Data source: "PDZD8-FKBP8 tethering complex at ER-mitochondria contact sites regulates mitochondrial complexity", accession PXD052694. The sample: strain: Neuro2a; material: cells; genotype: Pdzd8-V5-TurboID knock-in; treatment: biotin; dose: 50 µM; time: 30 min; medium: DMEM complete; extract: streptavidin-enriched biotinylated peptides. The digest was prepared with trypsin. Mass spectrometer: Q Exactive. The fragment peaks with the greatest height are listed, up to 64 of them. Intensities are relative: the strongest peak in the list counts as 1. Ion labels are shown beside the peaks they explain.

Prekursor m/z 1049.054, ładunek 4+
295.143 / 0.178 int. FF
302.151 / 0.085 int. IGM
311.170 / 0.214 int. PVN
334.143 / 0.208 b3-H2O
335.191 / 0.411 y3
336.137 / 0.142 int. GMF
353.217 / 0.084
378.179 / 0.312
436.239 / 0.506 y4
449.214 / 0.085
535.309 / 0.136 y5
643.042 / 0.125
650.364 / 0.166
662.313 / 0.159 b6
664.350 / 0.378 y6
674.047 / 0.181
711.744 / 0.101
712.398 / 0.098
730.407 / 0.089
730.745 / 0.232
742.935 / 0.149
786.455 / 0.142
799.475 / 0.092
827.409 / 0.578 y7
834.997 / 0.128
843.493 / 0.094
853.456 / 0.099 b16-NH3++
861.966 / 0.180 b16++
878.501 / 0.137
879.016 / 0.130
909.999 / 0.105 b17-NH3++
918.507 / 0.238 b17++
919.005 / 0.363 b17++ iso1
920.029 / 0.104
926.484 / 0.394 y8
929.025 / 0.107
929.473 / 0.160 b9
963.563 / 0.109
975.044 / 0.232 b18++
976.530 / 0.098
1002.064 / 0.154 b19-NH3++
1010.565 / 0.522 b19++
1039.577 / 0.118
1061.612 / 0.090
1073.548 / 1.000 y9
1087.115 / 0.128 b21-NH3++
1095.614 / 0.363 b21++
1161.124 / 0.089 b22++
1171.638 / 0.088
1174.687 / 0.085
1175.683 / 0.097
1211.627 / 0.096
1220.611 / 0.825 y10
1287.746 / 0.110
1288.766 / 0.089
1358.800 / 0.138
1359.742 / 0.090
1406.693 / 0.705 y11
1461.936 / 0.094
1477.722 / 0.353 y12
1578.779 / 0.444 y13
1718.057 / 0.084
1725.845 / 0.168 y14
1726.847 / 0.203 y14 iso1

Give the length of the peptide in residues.
The peptide is 37 residues long.

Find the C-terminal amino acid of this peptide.
K = lysine.

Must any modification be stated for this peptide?
None.

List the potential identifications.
{"YTSPVNPAVFPHLTVVLLAIGMFFTAWFFVYEVTSTK": "almost certain"}

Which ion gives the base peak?
m/z 1073.548 is assigned as y9, that is, the last 9 residues (FVYEVTSTK), charge 1+.